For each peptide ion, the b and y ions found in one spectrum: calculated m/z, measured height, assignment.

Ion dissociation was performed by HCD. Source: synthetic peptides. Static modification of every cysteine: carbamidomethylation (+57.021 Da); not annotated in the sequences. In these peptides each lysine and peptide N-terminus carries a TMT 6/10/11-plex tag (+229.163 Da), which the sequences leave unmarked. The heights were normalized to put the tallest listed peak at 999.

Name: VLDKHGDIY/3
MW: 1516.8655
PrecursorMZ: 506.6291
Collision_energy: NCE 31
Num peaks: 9
182.081 98 y1
295.165 49 y2
457.807 439 b4++
481.269 24 y6++
526.337 268 b5++
554.848 73 b6++
557.350 292 b3
612.361 999 b7++
668.903 98 b8++

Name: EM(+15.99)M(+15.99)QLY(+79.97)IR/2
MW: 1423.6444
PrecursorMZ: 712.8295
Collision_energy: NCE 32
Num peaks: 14
175.119 999 y1
288.203 100 y2
359.213 639 b1
506.248 140 b2
531.233 170 y3
644.317 180 y4
653.284 60 b3
772.375 70 y5
781.342 110 b4
894.426 120 b5
919.411 60 y6
1066.446 60 y7
1137.456 80 b6
1250.540 100 b7

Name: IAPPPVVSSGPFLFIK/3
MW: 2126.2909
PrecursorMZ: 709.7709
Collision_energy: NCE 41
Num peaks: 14
343.254 150 b1
376.276 859 y1
414.291 999 b2
489.360 500 y2
511.344 260 b3
636.428 689 y3
749.512 340 y4
804.518 509 b6
896.581 70 y5
903.586 50 b7
993.633 140 y6
1050.655 50 y7
1134.672 70 b10
1137.687 40 y8

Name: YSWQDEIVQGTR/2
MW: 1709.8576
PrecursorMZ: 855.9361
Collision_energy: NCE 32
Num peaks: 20
175.119 500 y1
333.188 125 y3
393.234 749 b1
461.247 250 y4
480.266 500 b2
560.315 125 y5
666.345 250 b3
673.399 375 y6
794.403 250 b4
802.442 999 y7
909.430 874 b5
917.469 375 y8
1038.473 749 b6
1045.527 250 y9
1151.557 500 b7
1231.607 375 y10
1250.625 375 b8
1318.639 874 y11
1378.684 125 b9
1536.753 125 b11

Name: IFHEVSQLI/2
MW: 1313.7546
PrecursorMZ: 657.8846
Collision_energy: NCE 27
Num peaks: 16
132.102 10 y1
245.186 70 y2
343.254 10 b1
373.245 30 y3
378.716 110 b4++
428.250 220 b5++
460.277 40 y4
471.766 140 b6++
490.323 20 b2
535.795 999 b7++
592.337 869 b8++
627.382 50 b3
756.424 90 b4
855.493 170 b5
942.525 70 b6
1070.583 40 b7

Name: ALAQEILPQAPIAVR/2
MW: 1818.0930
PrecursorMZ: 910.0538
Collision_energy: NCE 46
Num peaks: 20
175.119 470 y1
274.187 40 y2
301.207 999 b1
345.224 60 y3
414.291 599 b2
485.328 430 b3
555.361 130 y5
613.387 410 b4
626.398 80 y6
742.430 759 b5
754.457 20 y7
851.510 220 y8
855.514 240 b6
964.594 70 y9
968.598 100 b7
1077.678 70 y10
1206.720 40 y11
1334.779 20 y12
1405.816 30 y13
1518.900 10 y14

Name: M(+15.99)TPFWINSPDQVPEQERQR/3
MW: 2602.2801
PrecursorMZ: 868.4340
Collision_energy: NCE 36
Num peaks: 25
175.119 460 y1
230.143 190 y3++
303.178 140 y2
358.694 220 y5++
377.206 110 b1
459.279 130 y3
471.741 420 y7++
478.253 140 b2
521.275 90 y8++
585.305 999 y9++
691.345 220 y11++
716.380 90 y5
722.374 320 b4
734.861 130 y12++
791.882 90 y13++
848.424 130 y14++
908.454 300 b5
941.464 50 y15++
942.475 519 y7
1021.538 150 b6
1041.544 40 y8
1063.524 969 y17++
1114.048 180 y18++
1169.602 290 y9
1381.682 80 y11

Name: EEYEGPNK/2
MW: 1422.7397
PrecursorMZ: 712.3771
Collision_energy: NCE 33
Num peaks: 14
359.213 470 b1
376.276 310 y1
488.255 639 b2
490.319 30 y2
587.371 350 y3
644.393 999 y4
651.319 350 b3
773.435 300 y5
780.361 819 b4
837.383 260 b5
934.436 30 b6
936.499 310 y6
1048.479 120 b7
1065.541 210 y7

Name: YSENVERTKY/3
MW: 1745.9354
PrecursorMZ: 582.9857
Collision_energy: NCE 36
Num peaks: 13
393.234 182 b1
398.748 363 y4++
480.266 182 b2
539.339 363 y2
554.285 182 b7++
569.825 363 y7++
609.308 636 b3
634.346 91 y8++
640.387 545 y3
677.862 363 y9++
723.351 999 b4
822.419 363 b5
951.462 272 b6

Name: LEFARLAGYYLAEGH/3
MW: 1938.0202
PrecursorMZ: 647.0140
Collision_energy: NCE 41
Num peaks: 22
156.077 999 y1
213.098 450 y2
342.141 70 y3
343.254 80 b1
413.178 50 y4
423.755 60 b5++
472.297 130 b2
515.816 10 b7++
526.262 10 y5
544.327 80 b8++
619.365 70 b3
625.858 320 b9++
690.402 50 b4
707.390 410 b10++
763.932 230 b11++
799.451 140 b12++
846.503 10 b5
863.972 60 b13++
892.483 30 b14++
1087.646 10 b8
1250.709 50 b9
1413.773 40 b10

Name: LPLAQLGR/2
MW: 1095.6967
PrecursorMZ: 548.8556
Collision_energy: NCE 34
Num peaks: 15
175.119 170 y1
232.140 30 y2
343.254 979 b1
345.224 20 y3
377.732 50 y7++
440.307 20 b2
473.283 30 y4
544.320 70 y5
553.391 140 b3
624.428 120 b4
657.404 30 y6
752.487 160 b5
754.457 999 y7
865.571 40 b6
922.592 40 b7

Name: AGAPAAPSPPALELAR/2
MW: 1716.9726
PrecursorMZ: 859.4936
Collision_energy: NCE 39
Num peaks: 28
175.119 290 y1
246.156 40 y2
301.207 310 b1
358.229 679 b2
359.240 240 y3
429.266 999 b3
433.758 90 y8++
488.283 30 y4
526.319 70 b4
597.356 350 b5
601.367 30 y5
668.393 350 b6
672.404 10 y6
765.446 10 b7
769.457 50 y7
852.478 150 b8
866.509 140 y8
953.541 30 y9
1050.594 330 y10
1117.620 10 b11
1121.631 90 y11
1192.668 50 y12
1230.704 10 b12
1289.721 340 y13
1359.747 10 b13
1360.758 30 y14
1417.780 80 y15
1543.868 20 b15